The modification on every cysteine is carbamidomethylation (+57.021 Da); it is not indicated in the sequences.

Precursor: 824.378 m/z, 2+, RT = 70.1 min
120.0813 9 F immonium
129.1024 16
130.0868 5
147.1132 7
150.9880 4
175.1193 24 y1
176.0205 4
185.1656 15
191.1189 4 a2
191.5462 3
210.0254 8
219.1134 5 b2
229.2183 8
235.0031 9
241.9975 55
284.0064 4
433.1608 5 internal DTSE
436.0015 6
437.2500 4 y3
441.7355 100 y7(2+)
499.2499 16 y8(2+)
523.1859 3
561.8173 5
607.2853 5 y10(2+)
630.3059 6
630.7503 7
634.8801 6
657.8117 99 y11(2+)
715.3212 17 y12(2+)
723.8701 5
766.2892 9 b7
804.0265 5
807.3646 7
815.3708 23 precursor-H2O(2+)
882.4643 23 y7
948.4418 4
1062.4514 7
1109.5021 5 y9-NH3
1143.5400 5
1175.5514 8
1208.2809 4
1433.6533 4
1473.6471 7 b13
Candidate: FADTSEDGMTRVYR 0.99
Modifications: none
Calculated monoisotopic mass: 1646.7359 Da
Explained intensity: 62%
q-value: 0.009
Source protein: Dimethylaniline monooxygenase [N-oxide-forming] 4 (Fmo4, Q8VHG0)
Precursor neutral mass: 1646.741 Da
Residues whose order the peaks leave open: F1-A2, S5-E6, G8-R11, V12-Y13

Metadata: Sample source (organism): Mus musculus. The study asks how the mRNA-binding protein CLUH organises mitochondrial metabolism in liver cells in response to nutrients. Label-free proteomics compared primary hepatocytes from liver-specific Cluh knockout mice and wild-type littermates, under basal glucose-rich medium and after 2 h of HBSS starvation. The sample: material: primary hepatocytes; genotype: liver-specific Cluh knockout. Digestion enzyme: trypsin. Spectra were recorded on Q Exactive using HCD fragmentation.